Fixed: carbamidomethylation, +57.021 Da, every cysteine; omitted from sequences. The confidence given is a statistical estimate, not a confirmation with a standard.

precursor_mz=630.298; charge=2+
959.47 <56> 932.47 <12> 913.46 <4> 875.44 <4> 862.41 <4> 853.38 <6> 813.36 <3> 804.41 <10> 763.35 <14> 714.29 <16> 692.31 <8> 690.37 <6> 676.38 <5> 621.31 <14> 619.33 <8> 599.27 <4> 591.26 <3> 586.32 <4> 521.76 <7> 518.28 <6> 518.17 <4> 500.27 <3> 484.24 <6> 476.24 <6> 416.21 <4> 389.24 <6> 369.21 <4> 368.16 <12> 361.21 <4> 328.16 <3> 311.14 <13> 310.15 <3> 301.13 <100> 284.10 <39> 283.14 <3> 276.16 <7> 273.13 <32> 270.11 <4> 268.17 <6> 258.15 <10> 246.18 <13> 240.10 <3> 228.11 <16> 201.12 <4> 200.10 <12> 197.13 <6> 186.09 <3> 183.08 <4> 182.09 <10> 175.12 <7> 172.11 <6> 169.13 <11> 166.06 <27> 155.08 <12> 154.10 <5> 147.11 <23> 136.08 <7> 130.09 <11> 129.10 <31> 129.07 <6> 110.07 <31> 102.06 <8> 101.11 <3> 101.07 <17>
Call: YHPVATDDDVK
Reliability: 99%
Alternative assignments: nothing close
Mods: none
Theoretical neutral mass: 1258.5830 Da
Backbone bonds with an ion: 9 of 10
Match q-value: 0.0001
Observed mass: 1258.581 Da
Order not fixed by the main ion series: Y1-H2
Fragment ions: y1+ +K (147.11); y2+ +V (246.18); y3+ +D (361.21); y4+ +D (476.24); y5+ +D (591.26); y6+ +T (692.31); y7+ +A (763.35); y8+ +V (862.41); y9+ +P (959.47); b2+ +YH (301.13); y1-H2O+ (129.10); y1-NH3+ (130.09); a2+ (273.13); internal PV-CO (169.13); internal PV (197.13); internal PVA (268.17); internal PVAT (369.21); internal PVATD (484.24); internal PVATDD (599.27); K immonium (101.11); H immonium (110.07); Y immonium (136.08)

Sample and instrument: The sample is from Sparus aurata. Sample details: material: liver; trial: overcrowding; time: 54 days. Peptides were generated by digestion with trypsin. The peptides were measured on Q Exactive.